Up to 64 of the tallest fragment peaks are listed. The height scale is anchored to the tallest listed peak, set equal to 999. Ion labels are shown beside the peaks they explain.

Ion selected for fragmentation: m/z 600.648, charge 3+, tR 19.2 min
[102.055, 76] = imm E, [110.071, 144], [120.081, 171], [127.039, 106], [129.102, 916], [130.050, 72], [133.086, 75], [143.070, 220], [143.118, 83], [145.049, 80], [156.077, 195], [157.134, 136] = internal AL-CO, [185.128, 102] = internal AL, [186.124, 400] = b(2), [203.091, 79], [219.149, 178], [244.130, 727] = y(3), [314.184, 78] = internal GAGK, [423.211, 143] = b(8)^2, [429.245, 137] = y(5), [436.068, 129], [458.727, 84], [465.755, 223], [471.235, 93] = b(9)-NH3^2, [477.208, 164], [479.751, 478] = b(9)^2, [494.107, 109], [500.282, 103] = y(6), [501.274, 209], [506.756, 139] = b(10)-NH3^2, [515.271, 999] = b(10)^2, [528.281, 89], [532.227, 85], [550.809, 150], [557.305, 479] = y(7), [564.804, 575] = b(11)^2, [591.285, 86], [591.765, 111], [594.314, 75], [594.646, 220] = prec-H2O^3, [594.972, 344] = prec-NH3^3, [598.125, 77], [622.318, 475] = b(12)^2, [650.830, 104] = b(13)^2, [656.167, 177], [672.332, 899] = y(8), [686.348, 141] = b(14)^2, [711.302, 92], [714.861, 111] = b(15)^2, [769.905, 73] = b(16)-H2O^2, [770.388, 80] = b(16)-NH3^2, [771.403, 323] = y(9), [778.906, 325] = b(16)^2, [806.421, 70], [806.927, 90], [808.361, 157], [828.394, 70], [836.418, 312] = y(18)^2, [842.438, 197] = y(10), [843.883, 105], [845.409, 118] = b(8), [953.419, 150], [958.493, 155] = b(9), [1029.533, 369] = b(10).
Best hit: KGESRSEALAVDGAGKPGA [very high, 99%]
PTMs: none; Elemental formula: C74H126N24O28; Calculated mass: 1798.9173 Da; Share of listed intensity explained: 65%; Bond coverage: 11 of 18; Organism: Homo sapiens; Observed mass: 1798.922 Da; Residues whose order the peaks leave open: E3-A8, P17-A19

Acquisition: Organism of origin: Homo sapiens. Protease digestion: not performed. The mass spectrometer was Orbitrap Exploris 480.